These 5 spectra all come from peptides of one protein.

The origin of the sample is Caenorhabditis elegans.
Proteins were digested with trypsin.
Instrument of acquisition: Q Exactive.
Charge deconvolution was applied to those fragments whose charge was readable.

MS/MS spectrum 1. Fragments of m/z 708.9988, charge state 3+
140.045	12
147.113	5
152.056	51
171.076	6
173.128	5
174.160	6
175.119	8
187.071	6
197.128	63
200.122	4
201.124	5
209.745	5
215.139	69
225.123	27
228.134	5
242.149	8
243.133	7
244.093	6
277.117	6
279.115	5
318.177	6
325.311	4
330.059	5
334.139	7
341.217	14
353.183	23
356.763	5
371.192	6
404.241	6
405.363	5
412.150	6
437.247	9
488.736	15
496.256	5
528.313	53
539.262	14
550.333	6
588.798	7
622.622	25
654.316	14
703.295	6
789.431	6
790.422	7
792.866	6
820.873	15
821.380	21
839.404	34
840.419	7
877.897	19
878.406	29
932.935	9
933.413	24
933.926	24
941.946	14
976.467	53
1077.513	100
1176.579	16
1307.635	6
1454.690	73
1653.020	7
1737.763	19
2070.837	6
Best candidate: ELQNGEFMVTHC[Carbamidomethyl]EIVYR
Chance of being right: 99%
Other contenders: nothing close
Annotation:
* 173.128 = internal VT-CO
* 175.119 = y_1
* 187.071 = internal GE
* 201.124 = internal VT
* 215.139 = a_2
* 225.123 = b_2-H2O
* 242.149 = internal LQ
* 243.133 = b_2
* 277.117 = internal EF
* 279.115 = internal FM
* 334.139 = internal GEF
* 353.183 = b_3-H2O
* 371.192 = b_3
* 437.247 = y_3
* 488.736 = y_7²⁺
* 539.262 = y_8²⁺
* 550.333 = y_4
* 588.798 = y_9²⁺
* 654.316 = y_10²⁺
* 820.873 = y_13²⁺
* 821.380 = y_13²⁺+i
* 839.404 = y_6
* 877.897 = y_14²⁺
* 878.406 = y_14²⁺+i
* 932.935 = y_15-H2O²⁺
* 933.413 = y_15-NH3²⁺
* 941.946 = y_15²⁺
* 976.467 = y_7
* 1077.513 = y_8
* 1176.579 = y_9
* 1307.635 = y_10
* 1454.690 = y_11
* 1737.763 = y_14-NH3

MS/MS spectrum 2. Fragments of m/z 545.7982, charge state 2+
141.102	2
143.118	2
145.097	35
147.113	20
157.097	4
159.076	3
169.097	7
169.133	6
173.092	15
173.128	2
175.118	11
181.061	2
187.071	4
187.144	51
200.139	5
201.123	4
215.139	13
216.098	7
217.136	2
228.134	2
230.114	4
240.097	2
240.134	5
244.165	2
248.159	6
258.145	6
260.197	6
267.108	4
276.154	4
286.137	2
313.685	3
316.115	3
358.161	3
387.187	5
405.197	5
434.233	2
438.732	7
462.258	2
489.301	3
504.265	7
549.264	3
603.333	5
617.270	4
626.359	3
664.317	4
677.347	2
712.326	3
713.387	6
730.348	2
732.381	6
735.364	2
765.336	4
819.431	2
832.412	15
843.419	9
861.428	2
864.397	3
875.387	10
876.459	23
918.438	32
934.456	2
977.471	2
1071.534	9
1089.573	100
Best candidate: TIYSHTQIK
Chance of being right: 99%
Other contenders: nothing close
Annotation:
* 147.113 = y_1
* 187.144 = a_2
* 215.139 = b_2
* 260.197 = y_2
* 313.685 = y_5²⁺
* 438.732 = y_7²⁺
* 489.301 = y_4
* 626.359 = y_5
* 713.387 = y_6
* 876.459 = y_7

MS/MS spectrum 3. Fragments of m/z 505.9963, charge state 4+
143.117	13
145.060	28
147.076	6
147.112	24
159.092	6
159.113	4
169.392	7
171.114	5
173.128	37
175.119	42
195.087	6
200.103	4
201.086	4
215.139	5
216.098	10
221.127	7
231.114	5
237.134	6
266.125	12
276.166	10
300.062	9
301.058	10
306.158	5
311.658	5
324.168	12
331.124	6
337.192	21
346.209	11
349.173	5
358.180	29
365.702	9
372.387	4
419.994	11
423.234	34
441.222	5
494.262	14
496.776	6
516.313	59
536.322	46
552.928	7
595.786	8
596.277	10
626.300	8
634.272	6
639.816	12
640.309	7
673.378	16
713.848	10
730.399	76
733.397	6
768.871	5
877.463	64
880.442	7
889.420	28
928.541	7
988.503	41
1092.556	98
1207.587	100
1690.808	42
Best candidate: GSSVHQFADSQFGHIFTR
Chance of being right: 99%
Other contenders: nothing close
Annotation:
* 145.060 = b_2
* 175.119 = y_1
* 195.087 = internal GH
* 216.098 = internal SQ
* 237.134 = internal VH
* 266.125 = internal HQ
* 276.166 = y_2
* 306.158 = internal SVH-H2O
* 324.168 = internal SVH
* 331.124 = internal DSQ
* 337.192 = y_5²⁺
* 365.702 = y_6²⁺
* 423.234 = y_3
* 494.262 = y_8-H2O²⁺
* 536.322 = y_4
* 595.786 = y_10-NH3²⁺
* 596.277 = b_6
* 626.300 = y_16³⁺
* 639.816 = y_11²⁺
* 673.378 = y_5
* 730.399 = y_6
* 768.871 = y_13-NH3²⁺
* 877.463 = y_7
* 988.503 = y_8-NH3
* 1092.556 = y_9
* 1207.587 = y_10
* 1690.808 = y_14

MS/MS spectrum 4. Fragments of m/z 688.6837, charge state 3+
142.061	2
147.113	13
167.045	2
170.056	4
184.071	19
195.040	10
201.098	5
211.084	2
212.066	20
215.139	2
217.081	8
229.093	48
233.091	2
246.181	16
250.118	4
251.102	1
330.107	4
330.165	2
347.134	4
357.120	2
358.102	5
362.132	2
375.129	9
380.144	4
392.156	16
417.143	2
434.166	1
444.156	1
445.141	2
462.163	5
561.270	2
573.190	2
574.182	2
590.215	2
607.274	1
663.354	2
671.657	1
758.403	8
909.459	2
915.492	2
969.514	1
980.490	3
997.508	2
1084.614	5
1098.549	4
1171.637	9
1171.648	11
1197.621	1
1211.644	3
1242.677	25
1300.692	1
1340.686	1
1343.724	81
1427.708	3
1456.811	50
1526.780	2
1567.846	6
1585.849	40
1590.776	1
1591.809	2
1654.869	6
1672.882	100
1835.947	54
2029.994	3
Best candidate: NNYSEITASGLRPTGQEVK
Chance of being right: 99%
Other contenders: nothing close
Annotation:
* 147.113 = y_1
* 201.098 = a_2
* 211.084 = b_2-H2O
* 212.066 = b_2-NH3
* 215.139 = internal IT
* 217.081 = internal SE
* 229.093 = b_2
* 233.091 = internal YS-H2O
* 246.181 = y_2
* 251.102 = internal YS
* 330.165 = internal SEI
* 362.132 = internal YSE-H2O
* 375.129 = b_3-NH3
* 380.144 = internal YSE
* 392.156 = b_3
* 462.163 = b_4-NH3
* 590.215 = b_5-H2O
* 758.403 = y_7
* 1084.614 = y_10
* 1171.648 = y_11
* 1242.677 = y_12
* 1343.724 = y_13
* 1456.811 = y_14
* 1567.846 = y_15-H2O
* 1585.849 = y_15
* 1654.869 = y_16-H2O
* 1672.882 = y_16
* 1835.947 = y_17

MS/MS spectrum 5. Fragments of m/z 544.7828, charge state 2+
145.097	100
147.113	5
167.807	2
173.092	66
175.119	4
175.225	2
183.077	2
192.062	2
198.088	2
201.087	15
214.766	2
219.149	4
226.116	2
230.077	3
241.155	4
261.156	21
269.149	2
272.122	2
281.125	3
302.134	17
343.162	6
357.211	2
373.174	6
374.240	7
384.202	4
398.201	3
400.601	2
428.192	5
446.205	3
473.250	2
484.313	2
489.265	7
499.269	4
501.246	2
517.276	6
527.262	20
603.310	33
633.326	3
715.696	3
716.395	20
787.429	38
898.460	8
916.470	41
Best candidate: TAEAINDLNK
Chance of being right: 99%
Other contenders: nothing close
Annotation:
* 145.097 = a_2
* 147.113 = y_1
* 173.092 = b_2
* 183.077 = internal AE-H2O
* 201.087 = internal AE
* 230.077 = internal ND
* 261.156 = y_2
* 272.122 = internal AEA
* 302.134 = b_3
* 343.162 = internal IND
* 357.211 = y_3-NH3
* 373.174 = b_4
* 374.240 = y_3
* 489.265 = y_4
* 603.310 = y_5
* 716.395 = y_6
* 787.429 = y_7
* 898.460 = y_8-H2O
* 916.470 = y_8

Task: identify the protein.
Acetyl-CoA carboxylase (pod-2, H2L0M0).